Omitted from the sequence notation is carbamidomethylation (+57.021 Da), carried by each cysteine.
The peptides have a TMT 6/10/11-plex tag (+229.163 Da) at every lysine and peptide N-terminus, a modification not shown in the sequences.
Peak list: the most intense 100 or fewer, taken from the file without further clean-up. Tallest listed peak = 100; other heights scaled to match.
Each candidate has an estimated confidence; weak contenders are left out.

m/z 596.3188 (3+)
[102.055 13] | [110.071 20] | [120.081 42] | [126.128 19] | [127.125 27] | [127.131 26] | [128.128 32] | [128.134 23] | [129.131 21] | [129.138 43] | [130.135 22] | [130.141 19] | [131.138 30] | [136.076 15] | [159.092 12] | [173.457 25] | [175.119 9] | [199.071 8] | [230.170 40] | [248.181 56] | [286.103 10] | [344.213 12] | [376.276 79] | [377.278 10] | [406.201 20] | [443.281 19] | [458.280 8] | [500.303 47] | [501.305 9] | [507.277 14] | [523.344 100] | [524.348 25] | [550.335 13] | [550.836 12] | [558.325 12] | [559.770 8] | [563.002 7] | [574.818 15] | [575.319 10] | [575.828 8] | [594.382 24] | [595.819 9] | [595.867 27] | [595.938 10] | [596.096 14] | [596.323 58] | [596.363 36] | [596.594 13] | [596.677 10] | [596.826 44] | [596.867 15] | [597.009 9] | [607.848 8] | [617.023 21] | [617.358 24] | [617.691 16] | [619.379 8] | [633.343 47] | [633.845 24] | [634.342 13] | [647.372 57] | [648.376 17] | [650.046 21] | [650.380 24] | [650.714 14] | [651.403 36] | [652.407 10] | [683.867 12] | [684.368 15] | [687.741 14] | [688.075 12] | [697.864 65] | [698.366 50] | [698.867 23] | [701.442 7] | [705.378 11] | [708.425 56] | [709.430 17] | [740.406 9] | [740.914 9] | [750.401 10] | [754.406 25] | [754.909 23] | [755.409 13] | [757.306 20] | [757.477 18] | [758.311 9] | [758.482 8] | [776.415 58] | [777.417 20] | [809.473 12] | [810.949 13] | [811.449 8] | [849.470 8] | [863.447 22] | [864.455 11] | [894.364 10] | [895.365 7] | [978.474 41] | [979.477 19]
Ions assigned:
  376.276 y1 +K
  523.344 y2 +F
  594.382 y3 +A
  651.403 y4 +G
  708.425 y5 +G
  809.473 y6 +T
  344.213 b1 +N
  443.281 b2 +V
  500.303 b3 +G
  647.372 b4 +F
  776.415 b5 +E
  863.447 b6 +S
  978.474 b7 +D
  619.379 a4
  102.055 imm E
  120.081 imm F
  230.170 whole tag
  126.128 tag reporter
  127.125 tag reporter
  127.131 tag reporter
  128.128 tag reporter
  128.134 tag reporter
  129.131 tag reporter
  129.138 tag reporter
  130.135 tag reporter
  130.141 tag reporter
  131.138 tag reporter
  377.278 y1 M+1
  501.305 b3 M+1
  524.348 y2 M+1
  648.376 b4 M+1
  652.407 y4 M+1
  709.430 y5 M+1
  777.417 b5 M+1
  864.455 b6 M+1
  979.477 b7 M+1
Rank 1: NVGFESDTGGAFK
Estimated confidence: 0.99
PTMs: only the fixed ones
Molecular formula: C74[13C]8H125N17[15N]2O25
Theoretical neutral mass: 1785.9303 Da
Mass error: +2.4 ppm
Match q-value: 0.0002
Observed mass: 1785.935 Da

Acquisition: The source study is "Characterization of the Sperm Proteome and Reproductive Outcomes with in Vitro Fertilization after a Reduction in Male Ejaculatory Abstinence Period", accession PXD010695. Sample source (organism): Homo sapiens. The sample: material: sperm from semen; clinical group: normal. Proteins were digested with trypsin. Acquisition details: instrument Orbitrap Fusion, fragmentation HCD.